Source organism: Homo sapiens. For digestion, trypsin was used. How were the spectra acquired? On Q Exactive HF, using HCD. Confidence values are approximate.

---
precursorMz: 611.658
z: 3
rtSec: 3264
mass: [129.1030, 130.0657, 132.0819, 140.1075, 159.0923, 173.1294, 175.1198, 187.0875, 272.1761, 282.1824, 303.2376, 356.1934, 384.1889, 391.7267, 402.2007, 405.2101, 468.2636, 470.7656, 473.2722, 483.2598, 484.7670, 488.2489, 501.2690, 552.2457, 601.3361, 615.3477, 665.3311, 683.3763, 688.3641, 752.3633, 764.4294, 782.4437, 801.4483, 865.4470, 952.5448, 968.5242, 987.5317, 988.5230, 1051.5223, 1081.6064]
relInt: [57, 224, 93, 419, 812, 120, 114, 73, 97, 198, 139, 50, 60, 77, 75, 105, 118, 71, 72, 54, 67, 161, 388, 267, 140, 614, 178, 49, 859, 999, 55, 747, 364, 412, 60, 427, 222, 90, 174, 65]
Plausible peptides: {"KGTDVPK(prop)WISIM(ox)TER": "90%"}
Elemental formula: C81H133N21O25S; Calculated mass: 1831.9502 Da; Explained intensity: 77%; Bond coverage: 9 of 14; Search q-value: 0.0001; Precursor neutral mass: 1831.952 Da; Order not fixed by the main ion series: K1-D4, P6-K7, T13-E14
Peak assignments:
y(6): 752.36
y(6)-CH4SO: 688.36
imm W: 159.09
b(7): 782.44
b(8): 968.52
y(7): 865.45
b(5): 501.27
y(7)-CH4SO: 801.45
y(4): 552.25
y(8)-CH4SO: 987.53
int(PK(prop)): 282.18
y(5): 665.33
y(8): 1051.52
y(4)-CH4SO: 488.25
y(5)-CH4SO: 601.34
int(PK(prop)W): 468.26
y(1): 175.12
y(3): 405.21
b(7)++: 391.73
b(4): 402.20
a(5): 473.27
b(8)++: 484.77
b(9): 1081.61
b(4)-H2O: 384.19
b(7)-H2O: 764.43
b(5)-H2O: 483.26